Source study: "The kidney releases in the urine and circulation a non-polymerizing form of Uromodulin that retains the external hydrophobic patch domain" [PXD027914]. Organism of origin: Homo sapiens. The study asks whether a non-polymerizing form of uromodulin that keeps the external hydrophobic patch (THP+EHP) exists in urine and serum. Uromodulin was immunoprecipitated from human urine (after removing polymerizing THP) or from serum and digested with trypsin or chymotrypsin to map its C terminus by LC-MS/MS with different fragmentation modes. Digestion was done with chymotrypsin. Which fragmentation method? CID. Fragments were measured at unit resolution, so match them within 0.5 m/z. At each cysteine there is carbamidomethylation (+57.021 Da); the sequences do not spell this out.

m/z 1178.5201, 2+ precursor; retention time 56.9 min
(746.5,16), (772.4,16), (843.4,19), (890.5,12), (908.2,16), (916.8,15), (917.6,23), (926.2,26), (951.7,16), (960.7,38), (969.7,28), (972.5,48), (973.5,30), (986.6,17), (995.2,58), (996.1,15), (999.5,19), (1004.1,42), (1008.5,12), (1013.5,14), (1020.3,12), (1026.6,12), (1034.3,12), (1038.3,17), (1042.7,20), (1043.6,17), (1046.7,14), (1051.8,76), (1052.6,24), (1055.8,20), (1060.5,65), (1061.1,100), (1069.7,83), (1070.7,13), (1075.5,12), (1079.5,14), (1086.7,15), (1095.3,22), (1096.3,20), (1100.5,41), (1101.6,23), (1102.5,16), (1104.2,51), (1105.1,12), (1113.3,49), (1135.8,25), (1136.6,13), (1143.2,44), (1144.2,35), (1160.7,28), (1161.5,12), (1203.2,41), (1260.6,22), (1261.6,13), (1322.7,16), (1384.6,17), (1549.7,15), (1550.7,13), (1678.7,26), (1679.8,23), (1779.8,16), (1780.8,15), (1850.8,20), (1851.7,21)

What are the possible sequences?
1. TPTETNKAEQCCEETASSISL (prob. 0.99)

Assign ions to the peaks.
ion	m/z
b19^2	1069.7
b20^2	1113.3
b9	972.5
b10	1100.5
b9 isotope	973.5
b14	1678.7
b14 isotope	1679.8
b10 isotope	1101.6
b11	1260.6
b16 isotope	1851.7
b16	1850.8
b8	843.4
y12	1384.6
b7	772.4
b15	1779.8
b15 isotope	1780.8
b13	1549.7
y19^2	1079.5
b13 isotope	1550.7
b11 isotope	1261.6